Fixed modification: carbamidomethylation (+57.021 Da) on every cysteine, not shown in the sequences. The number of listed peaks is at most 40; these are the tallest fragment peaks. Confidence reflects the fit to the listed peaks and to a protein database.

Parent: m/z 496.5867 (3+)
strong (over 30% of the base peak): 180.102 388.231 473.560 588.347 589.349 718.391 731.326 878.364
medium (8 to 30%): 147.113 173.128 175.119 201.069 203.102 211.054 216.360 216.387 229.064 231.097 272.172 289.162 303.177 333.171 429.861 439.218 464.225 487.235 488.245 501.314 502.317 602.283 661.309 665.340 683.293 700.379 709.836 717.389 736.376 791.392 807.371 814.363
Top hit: ADQDRLDLEERK
Posterior probability: 65%
Alternatives: TGVQTFRRDHDR (10%)
More than one sequence is compatible with the scan.
Labelled peaks (top candidate): 147.113 -> y1, 464.225 -> b8^2, 814.363 -> b7
Another precursor seems to contribute: IM[+15.9949]EYYEK, 2+, precursor 496.23. Ions: 439.218 -> y3, 602.283 -> y4, 731.326 -> y5, 878.364 -> y6

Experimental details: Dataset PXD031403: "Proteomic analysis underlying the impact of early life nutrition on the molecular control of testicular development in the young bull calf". The sample comes from Bos taurus. Sample details: material: testes parenchyma. Proteins were cut into peptides with trypsin. The spectra come from Q Exactive, and fragmentation was by HCD.